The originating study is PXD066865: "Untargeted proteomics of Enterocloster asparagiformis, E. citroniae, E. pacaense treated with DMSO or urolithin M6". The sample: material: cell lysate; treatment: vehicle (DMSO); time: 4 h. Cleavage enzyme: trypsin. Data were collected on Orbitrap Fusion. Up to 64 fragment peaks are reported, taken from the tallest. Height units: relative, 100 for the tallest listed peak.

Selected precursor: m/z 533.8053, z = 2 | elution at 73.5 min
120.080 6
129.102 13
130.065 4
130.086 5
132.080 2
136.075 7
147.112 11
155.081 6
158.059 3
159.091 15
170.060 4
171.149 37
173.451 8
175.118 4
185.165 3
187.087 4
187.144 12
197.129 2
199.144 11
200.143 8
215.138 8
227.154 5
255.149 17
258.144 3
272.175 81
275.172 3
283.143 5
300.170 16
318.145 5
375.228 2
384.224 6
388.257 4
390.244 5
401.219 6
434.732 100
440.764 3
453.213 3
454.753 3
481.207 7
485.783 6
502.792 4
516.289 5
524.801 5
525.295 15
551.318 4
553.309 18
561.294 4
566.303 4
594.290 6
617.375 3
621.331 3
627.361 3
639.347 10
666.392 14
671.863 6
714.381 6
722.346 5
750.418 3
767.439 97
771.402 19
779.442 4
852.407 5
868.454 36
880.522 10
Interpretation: WITLYSRK 50%; alternatively WLTLYSRK 50%
The I/L forms fit the peaks equally well.
Interpreted peaks, taking the likeliest candidate:
- y1-H2O+, 129.102
- y1-NH3+, 130.086
- imm Y, 136.075
- y1+, 147.112
- imm W, 159.091
- int. IT-CO, 187.144
- int. IT-H2O, 197.129
- int. IT, 215.138
- a2+, 272.175
- b2+, 300.170
- y6++, 384.224
- y3+, 390.244
- b3+, 401.219
- y7++, 440.764
- p-H2O++, 524.801
- p-NH3++, 525.295
- y4+, 553.309
- y5+, 666.392
- y6-NH3+, 750.418
- y6+, 767.439
- y7+, 880.522
Likely also present: VVPGYYLQK/2 at m/z 533.80, with b2+ 199.144, y2+ 275.172, y3+ 388.257, y4+ 551.318, y5+ 714.381, y6+ 771.402, y7+ 868.454